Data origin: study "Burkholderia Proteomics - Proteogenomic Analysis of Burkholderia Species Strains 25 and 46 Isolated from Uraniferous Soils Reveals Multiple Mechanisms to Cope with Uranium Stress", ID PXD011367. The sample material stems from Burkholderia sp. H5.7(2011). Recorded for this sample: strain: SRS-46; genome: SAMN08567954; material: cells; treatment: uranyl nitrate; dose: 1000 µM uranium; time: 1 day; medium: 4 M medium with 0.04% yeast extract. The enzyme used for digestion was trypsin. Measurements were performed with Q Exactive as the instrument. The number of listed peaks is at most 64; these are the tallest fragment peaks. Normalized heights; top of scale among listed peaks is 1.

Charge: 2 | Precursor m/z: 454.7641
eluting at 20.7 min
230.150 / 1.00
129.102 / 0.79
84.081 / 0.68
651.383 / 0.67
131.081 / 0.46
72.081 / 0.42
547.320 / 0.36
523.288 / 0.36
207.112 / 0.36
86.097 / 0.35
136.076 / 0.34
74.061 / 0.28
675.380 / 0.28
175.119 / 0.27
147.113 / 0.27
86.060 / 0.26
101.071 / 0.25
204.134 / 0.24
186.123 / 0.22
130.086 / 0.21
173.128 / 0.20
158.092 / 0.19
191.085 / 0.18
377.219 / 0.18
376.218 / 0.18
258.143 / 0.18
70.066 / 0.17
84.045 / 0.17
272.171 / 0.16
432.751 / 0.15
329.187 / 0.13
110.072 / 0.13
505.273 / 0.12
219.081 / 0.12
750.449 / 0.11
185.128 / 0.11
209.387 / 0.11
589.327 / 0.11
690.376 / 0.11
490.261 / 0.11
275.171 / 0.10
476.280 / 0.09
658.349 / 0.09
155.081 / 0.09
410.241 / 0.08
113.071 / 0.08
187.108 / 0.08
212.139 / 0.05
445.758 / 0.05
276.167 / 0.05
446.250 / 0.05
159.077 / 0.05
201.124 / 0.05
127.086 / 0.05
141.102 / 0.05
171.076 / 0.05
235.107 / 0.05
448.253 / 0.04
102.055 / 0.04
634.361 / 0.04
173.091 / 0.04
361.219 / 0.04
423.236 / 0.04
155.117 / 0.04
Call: (+57.02)-TVKFTAGK (85%)
Modifications: carbamidomethylation on the N-terminus | Elemental formula: C41H69N11O12 | Explained intensity: 55% | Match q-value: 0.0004
Fragment assignments: 230.15 a2+, 129.10 y1-H2O+, 84.08 imm(K-NH3), 651.38 y6+, 131.08 a1+, 72.08 imm(V), 523.29 y5+, 74.06 imm(T), 147.11 y1+, 204.13 y2+, 186.12 y2-H2O+, 130.09 y1-NH3+, 377.22 internal-KFT, 376.22 y4+, 258.14 b2+, 505.27 y5-H2O+, 750.45 y7+, 275.17 y3+, 187.11 y2-NH3+, 445.76 parent-H2O++, 446.25 parent-NH3++, 159.08 b1+, 448.25 internal-KFTA, 634.36 b5+